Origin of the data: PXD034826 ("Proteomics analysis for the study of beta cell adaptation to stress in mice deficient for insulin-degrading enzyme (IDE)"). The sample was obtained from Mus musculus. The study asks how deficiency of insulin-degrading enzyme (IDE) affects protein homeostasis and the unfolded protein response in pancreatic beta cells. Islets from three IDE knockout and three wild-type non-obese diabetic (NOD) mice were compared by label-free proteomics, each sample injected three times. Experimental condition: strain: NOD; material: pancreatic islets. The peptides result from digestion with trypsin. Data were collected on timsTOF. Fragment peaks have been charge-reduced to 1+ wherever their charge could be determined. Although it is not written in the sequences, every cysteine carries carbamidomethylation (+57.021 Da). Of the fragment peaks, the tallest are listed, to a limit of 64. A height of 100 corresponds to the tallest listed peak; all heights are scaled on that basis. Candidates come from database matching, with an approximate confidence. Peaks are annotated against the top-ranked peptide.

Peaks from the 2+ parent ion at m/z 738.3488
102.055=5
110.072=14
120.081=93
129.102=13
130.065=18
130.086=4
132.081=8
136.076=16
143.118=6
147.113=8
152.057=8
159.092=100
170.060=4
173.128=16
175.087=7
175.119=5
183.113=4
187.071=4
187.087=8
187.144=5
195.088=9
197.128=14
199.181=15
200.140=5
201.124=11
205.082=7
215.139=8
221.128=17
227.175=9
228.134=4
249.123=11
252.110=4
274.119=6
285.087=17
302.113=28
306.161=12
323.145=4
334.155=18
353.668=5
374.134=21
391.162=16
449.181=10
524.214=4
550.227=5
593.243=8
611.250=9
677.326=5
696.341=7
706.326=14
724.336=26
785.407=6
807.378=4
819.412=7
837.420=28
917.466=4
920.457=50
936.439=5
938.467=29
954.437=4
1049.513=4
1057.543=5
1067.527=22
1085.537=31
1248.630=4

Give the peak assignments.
[(205.082, "y2"), (391.162, "y3"), (195.088, "b2"), (252.110, "b3"), (323.145, "b4"), (524.214, "b7"), (611.250, "b8"), (724.336, "b9"), (837.420, "b10"), (938.467, "b11"), (1085.537, "b12"), (187.071, "y2-H2O"), (593.243, "b8-H2O"), (706.326, "b9-H2O"), (353.668, "b9-H2O^2"), (819.412, "b10-H2O"), (920.457, "b11-H2O"), (1067.527, "b12-H2O"), (696.341, "a9"), (1057.543, "a12"), (173.128, "int. SI-CO"), (183.113, "int. SI-H2O"), (187.144, "int. LT-CO"), (197.128, "int. LT-H2O"), (199.181, "int. IL-CO"), (201.124, "int. SI"), (215.139, "int. LT"), (221.128, "int. TF-CO"), (227.175, "int. IL"), (249.123, "int. TF"), (274.119, "int. WD-CO"), (302.113, "int. WD"), (306.161, "int. FW-CO"), (334.155, "int. FW"), (449.181, "int. FWD"), (550.227, "int. TFWD"), (110.072, "imm(H)"), (120.081, "imm(F)"), (159.092, "imm(W)")]

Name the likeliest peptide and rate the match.
GHGAGGSSILTFWDA
Confidence: near certain
Not ruled out: none found

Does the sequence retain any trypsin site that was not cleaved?
No missed sites.

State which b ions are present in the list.
b2, b3, b4, b7, b8, b9, b10, b11 and b12.

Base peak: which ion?
That's imm(W) at m/z 159.092, in other words the immonium ion of tryptophan.

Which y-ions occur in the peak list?
y2 and y3.